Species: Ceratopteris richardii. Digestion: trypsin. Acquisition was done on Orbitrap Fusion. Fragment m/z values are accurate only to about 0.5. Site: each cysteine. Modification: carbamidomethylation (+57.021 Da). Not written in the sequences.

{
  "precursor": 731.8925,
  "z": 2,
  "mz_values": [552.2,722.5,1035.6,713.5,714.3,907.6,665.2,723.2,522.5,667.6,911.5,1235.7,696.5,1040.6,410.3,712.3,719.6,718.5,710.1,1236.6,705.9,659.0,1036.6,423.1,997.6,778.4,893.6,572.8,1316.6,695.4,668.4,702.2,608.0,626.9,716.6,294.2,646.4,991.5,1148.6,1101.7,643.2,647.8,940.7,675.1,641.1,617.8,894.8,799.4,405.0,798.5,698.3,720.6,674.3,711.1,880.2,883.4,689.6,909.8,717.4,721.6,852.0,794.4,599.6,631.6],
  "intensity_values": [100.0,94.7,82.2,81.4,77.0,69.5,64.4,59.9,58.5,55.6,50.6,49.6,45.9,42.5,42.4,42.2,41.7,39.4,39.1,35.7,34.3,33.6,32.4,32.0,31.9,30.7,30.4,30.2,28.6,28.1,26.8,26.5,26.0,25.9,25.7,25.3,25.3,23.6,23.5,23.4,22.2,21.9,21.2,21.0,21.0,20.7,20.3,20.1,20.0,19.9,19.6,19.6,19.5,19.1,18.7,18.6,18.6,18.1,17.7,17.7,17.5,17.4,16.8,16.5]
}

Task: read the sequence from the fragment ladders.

Since the precursor at m/z 731.8925 has charge 2+, its neutral mass is 1461.770 Da.

Beginning at water plus a proton (19.018), read the y ions from the C-terminus:
y2 294.2: +275.2 = a gap that could be C(+57.02) + D, or F + K/Q, or K/Q + M(+15.99)
y3 423.1: +128.9 = E
y4 552.2: +129.1 = E
y5 665.2: +113.0 = L/I
y6 778.4: +113.2 = L/I
y7 907.6: +129.2 = E
y8 1035.6: +128.0 = K/Q
y9 1148.6: +113.0 = L/I
y10 1235.7: +87.1 = S
Subtracting the last y ion from MH+: 227.1 = a gap that could be A + R, or K/Q + V, or L/I + N

In the b series, reading runs from the N-terminus and begins at a proton (1.007):
b ion 798.5: +797.5 = a gap, not read here
b ion 911.5: +113.0 = L/I
b ion 1040.6: +129.1 = E
b ion 1316.6: +276.0 = a gap that could be E + F, or E + M(+15.99), or L/I + Y
Beyond the last b ion, up to the whole peptide (MH+, less water): 128.2 = K/Q

Joining the ladders at b 1316.6 and y 294.2: 147.0 = F

Partial sequence: {227.1}SL(K/Q)ELLEEF(K/Q). L stands for leucine or isoleucine, which have the same mass.

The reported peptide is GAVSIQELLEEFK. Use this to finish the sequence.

GAV weighs 227.127, for the gap of 227.1.
Its calculated mass is 1461.772 Da, and the precursor gives 1461.770.

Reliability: 0.99
Assigned peaks: y4 at 552.2; y8 at 1035.6; y7 at 907.6; y5 at 665.2; b9 at 911.5; y10 at 1235.7; b10 at 1040.6; b5-H2O at 410.3; y10+i at 1236.6; y8+i at 1036.6; y3 at 423.1; y6 at 778.4; b12 at 1316.6; y2 at 294.2; y9 at 1148.6; b8 at 798.5